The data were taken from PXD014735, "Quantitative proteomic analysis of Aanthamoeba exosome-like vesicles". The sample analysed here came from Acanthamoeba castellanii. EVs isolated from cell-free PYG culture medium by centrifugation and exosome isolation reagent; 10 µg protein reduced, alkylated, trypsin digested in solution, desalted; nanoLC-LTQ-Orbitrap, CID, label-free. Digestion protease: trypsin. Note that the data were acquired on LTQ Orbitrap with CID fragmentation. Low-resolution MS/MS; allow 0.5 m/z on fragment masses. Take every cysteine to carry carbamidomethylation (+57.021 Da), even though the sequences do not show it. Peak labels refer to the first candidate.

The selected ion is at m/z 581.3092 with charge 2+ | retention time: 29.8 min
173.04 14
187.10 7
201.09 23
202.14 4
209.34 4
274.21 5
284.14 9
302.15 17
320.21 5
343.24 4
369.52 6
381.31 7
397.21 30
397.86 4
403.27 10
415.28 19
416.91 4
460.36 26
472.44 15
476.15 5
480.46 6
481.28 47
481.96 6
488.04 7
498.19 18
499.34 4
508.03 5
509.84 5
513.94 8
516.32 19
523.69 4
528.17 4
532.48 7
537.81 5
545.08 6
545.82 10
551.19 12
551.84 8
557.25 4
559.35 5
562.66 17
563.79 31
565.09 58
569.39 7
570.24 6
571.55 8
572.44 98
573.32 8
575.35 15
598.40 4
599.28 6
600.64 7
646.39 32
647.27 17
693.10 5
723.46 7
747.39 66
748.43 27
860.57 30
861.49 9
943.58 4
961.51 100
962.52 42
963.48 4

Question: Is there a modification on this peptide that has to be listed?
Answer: Nope.

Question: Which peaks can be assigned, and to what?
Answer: 403.27 [y3 +VER]; 460.36 [y4 +G]; 575.35 [y5 +D]; 646.39 [y6 +A]; 747.39 [y7 +T]; 860.57 [y8 +I]; 961.51 [y9 +T]; 481.28 [y9++]; 201.09 [b2 +TV]; 302.15 [b3 +T]; 415.28 [b4 +I]; 516.32 [b5 +T]; 557.25 [y5-H2O]; 943.58 [y9-H2O]; 472.44 [y9-H2O++]; 284.14 [b3-H2O]; 397.21 [b4-H2O]; 569.39 [b6-H2O]; 173.04 [a2]; 274.21 [a3]; 559.35 [a6]; 572.44 [prec-H2O++]; 647.27 [y6 M+1]; 748.43 [y7 M+1]; 861.49 [y8 M+1]; 962.52 [y9 M+1]

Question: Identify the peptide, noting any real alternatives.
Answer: TVTITADGVER
Assignment confidence: 0.99
Not ruled out: none

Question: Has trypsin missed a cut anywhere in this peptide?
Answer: Missed cleavages: none.